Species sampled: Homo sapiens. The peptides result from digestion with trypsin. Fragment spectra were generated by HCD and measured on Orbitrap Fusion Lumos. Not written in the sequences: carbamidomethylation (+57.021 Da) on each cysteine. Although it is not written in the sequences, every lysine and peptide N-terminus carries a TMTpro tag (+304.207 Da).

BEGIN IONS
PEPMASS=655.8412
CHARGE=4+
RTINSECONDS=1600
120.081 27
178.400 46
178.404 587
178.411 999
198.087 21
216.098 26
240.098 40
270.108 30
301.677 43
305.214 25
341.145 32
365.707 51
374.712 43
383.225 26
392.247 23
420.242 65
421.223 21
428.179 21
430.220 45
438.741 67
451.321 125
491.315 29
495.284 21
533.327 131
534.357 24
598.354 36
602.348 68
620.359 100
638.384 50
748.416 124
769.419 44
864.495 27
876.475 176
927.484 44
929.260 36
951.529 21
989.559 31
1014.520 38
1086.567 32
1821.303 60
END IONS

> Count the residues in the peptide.
20 amino acid residues.

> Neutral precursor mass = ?
Mass (neutral) 2619.336 Da, computed as (m/z − 1.00728) × 4.

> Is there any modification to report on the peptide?
Yes, as follows: oxidation on M19.

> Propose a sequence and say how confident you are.
1. DLSQQISTAGTEASGTGNM[Oxidation]K - near certain, 99%

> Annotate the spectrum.
  451.321 y1 +K
  598.354 y2 +M[Oxidation]
  769.419 y4 +GN
  927.484 y6 +GT
  1014.520 y7 +S
  420.242 b1 +D
  533.327 b2 +L
  620.359 b3 +S
  748.416 b4 +Q
  876.475 b5 +Q
  989.559 b6 +I
  534.357 y2-CH4SO
  602.348 b3-H2O
  392.247 a1
  198.087 int ASG-H2O
  216.098 int ASG
  305.214 tag ion

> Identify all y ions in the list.
y1, y2, y4, y6 and y7.

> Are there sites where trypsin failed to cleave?
Zero.

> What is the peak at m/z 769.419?
The identity of the m/z 769.419 peak is y4: the last 4 residues (GNMK), charge 1+.

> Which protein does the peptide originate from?
Glycogen phosphorylase, brain form (PYGB, P11216), residues 662 to 681.